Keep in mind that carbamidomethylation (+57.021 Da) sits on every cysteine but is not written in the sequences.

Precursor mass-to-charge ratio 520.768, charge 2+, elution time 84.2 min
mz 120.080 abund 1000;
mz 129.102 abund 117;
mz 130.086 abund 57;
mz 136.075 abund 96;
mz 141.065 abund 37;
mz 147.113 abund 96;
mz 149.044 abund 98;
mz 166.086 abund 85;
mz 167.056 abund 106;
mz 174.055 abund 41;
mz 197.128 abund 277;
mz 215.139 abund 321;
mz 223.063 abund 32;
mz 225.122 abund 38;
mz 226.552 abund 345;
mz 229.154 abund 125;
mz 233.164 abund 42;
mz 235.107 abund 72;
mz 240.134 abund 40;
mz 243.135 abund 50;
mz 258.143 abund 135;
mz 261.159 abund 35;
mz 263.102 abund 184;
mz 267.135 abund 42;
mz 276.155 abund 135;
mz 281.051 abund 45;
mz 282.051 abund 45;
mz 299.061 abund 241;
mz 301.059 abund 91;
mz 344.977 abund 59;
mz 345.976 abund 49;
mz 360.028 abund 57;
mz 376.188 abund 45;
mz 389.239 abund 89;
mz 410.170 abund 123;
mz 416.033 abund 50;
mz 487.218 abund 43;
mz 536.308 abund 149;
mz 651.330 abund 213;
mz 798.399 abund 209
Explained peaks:
y1 +K	147.113
y2 +E	276.155
y3 +I	389.239
y4 +F	536.308
y5 +D	651.330
y6 +F	798.399
b2 +EL	243.135
y1-H2O	129.102
y1-NH3	130.086
y2-H2O	258.143
b2-H2O	225.122
b4-H2O	487.218
a2	215.139
int. LF-CO	233.164
int. FD-CO	235.107
int. LF	261.159
int. FD	263.102
int. LFD	376.188
int. FDF	410.170
immonium F	120.080
Candidate sequences:
1) ELFDFIEK, confident, 99%
Elemental formula: C50H73N9O15; Theoretical neutral mass: 1039.5226 Da; Intensity explained: 62%; Bond coverage: 6 of 7; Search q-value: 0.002; Termini: one end was not made by the enzyme; Order not shown by the fragments: E1-L2

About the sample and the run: Source organism: Fervidobacterium changbaicum. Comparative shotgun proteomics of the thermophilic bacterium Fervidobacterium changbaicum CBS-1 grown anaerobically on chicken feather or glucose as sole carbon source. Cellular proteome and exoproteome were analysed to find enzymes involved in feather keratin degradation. Conditions of this sample: strain: CBS-1; genome: CP026721. Protease for the digest: trypsin. MS instrument: Orbitrap Exploris 480.